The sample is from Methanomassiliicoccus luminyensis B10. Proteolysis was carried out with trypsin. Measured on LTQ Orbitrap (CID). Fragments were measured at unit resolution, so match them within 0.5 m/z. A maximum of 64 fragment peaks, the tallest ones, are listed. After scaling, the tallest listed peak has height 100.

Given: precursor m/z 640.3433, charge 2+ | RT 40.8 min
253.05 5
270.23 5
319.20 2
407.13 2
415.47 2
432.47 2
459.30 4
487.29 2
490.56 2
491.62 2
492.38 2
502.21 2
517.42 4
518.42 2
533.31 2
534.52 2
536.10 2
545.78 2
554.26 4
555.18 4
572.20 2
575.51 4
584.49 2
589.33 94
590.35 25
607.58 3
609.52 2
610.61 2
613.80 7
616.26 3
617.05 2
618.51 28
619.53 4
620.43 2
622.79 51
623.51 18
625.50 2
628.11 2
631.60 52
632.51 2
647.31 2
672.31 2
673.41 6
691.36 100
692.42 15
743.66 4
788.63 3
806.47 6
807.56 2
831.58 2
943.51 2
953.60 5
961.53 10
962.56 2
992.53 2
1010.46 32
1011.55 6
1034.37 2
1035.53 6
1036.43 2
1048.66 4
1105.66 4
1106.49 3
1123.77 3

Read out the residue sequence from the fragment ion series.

Precursor: m/z 640.3433; charge: 2+; neutral mass: 1278.672 Da.

From the C-terminus, the y series, with water plus one proton (19.018) as its origin:
y ion 319.20: +300.18 = a gap (could be H + Y, or N + W, in either order)
y ion 533.31: +214.11 = a gap (could be D + V, or L/I + T, in either order)
y ion 590.35: +57.04 = G
y ion 691.36: +101.01 = T
y ion 806.47: +115.11 = D
y ion 953.60: +147.13 = F
y ion 1010.46: +56.86 = G
From the end of the y ladder to the whole peptide (MH+): 269.22 = a gap (could be L/I + R, in either order)

The b-ion series, read from the N-terminus, with a start of 1.007 (one proton):
b2 270.23: +269.22 = a gap (could be L/I + R, in either order)
b ion 589.33: +319.10 = a gap (could be R + Y, in either order)
b ion 961.53: +372.20 = a mass that would fit W + W
b ion 1048.66: +87.13 = S
b ion 1105.66: +57.00 = G
From the last b ion up to MH+ less water: 156.01 = R

Sequence with mass gaps: [269.22]GFDTG[214.11]SGR.

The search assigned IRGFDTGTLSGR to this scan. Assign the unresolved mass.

269.22 = IR (calculated 269.185)
214.11 = TL (calculated 214.132)
Peptide mass: 1278.668 Da (calculated).

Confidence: very high
Interpreted peaks:
319.20	y3
533.31	y5
590.35	y6
691.36	y7
806.47	y8
953.60	y9
1010.46	y10
270.23	b2
589.33	b5
961.53	b9
1048.66	b10
1105.66	b11
992.53	y10-H2O
943.51	b9-H2O
631.60	precursor-H2O++
692.42	y7 13C
807.56	y8 13C
962.56	b9 13C
1011.55	y10 13C
1106.49	b11 13C